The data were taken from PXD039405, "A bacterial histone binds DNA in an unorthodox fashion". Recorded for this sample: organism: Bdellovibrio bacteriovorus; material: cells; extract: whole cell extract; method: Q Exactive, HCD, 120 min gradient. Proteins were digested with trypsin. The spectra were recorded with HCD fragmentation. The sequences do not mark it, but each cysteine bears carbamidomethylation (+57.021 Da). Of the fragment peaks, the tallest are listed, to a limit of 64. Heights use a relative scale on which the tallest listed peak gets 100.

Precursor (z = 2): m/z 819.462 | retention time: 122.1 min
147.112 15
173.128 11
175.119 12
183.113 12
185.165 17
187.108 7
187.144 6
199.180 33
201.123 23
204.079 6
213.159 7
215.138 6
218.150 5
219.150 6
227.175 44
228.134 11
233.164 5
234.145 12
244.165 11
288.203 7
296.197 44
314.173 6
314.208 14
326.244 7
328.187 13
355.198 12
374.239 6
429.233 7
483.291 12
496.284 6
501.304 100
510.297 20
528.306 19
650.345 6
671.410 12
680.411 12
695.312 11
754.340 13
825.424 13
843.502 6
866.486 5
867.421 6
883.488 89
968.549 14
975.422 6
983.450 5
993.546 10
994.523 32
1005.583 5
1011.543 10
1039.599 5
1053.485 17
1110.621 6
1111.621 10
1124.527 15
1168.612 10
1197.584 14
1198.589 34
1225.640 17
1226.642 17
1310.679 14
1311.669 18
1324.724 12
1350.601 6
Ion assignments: 147.112 = y1 +K, 234.145 = y2 +S, 501.304 = y5 +PGL, 671.410 = y7 +GL, 883.488 = y9 +PD, 1011.543 = y10 +Q, 1110.621 = y11 +V, 1225.640 = y12 +D, 1324.724 = y13 +V, 201.123 = b2 +VT, 314.208 = b3 +I, 528.306 = b5 +VD, 483.291 = y5-H2O, 993.546 = y10-H2O, 994.523 = y10-NH3, 183.113 = b2-H2O, 296.197 = b3-H2O, 510.297 = b5-H2O, 173.128 = a2, 185.165 = int IV-CO, 187.144 = int TI-CO, 213.159 = int IV, 215.138 = int TI, 228.134 = int VQ, 314.173 = int VDV, 328.187 = int IVD, 355.198 = int PGLS, 429.233 = int TIVD, 1226.642 = y12 iso1
Best match: VTIVDVQPDGLPGLSK (confidence 99%)
Explained intensity: 59%
Cleavages seen: 10 of 15
From protein: Fibronectin type-III domain-containing protein (Bd3028, Q6MIW7)
Location: 295-310
Measured neutral mass: 1636.909 Da
Order not fixed by the main ion series: V1-T2, P8-D9, G10-L11, P12-L14